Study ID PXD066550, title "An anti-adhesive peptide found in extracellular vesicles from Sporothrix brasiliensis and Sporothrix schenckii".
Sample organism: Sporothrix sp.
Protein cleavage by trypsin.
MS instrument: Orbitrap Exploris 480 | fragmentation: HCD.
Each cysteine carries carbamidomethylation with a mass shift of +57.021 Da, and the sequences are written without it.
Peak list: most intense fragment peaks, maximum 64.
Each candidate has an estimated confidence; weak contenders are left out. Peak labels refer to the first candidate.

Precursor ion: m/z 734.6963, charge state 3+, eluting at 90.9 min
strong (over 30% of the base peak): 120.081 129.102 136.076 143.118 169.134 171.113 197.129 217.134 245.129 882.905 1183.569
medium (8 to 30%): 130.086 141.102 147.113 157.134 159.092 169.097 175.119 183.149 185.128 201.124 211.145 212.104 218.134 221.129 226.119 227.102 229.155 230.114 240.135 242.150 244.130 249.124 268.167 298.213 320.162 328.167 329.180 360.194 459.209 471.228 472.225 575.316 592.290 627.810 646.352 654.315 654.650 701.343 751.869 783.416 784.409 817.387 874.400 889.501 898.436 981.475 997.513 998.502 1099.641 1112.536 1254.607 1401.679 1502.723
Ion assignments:
147.11  y1
575.32  y5
646.35  y6
783.42  y7
898.44  y8
997.51  y9
1112.54  y10
1183.57  y11
592.29  y11^2+
1254.61  y12
627.81  y12^2+
1401.68  y13
701.34  y13^2+
1502.72  y14
751.87  y14^2+
817.39  y15^2+
882.91  y16^2+
654.32  y18^3+
171.11  b2
242.15  b3
129.10  y1-H2O
130.09  y1-NH3
201.12  y2-NH3
329.18  y3-NH3
874.40  y16-NH3^2+
143.12  a2
141.10  AP-CO internal
169.10  AP internal
169.13  PV-CO internal
197.13  PV internal
212.10  TQ-H2O internal
221.13  TF-CO internal
230.11  TQ internal
240.14  AAP internal
249.12  TF internal
268.17  APV internal
320.16  TFA internal
328.17  PVM internal
459.21  PVMM internal
120.08  immonium F
654.65  y18^3+ isotope
What it could be:
- VAAPVMMTFAADVDHATQQAK | firm
Formula: C95H152N26O30S2
Monoisotopic mass: 2201.0609 Da
Precursor error: +2.8 ppm
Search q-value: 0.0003
Measured neutral mass: 2201.067 Da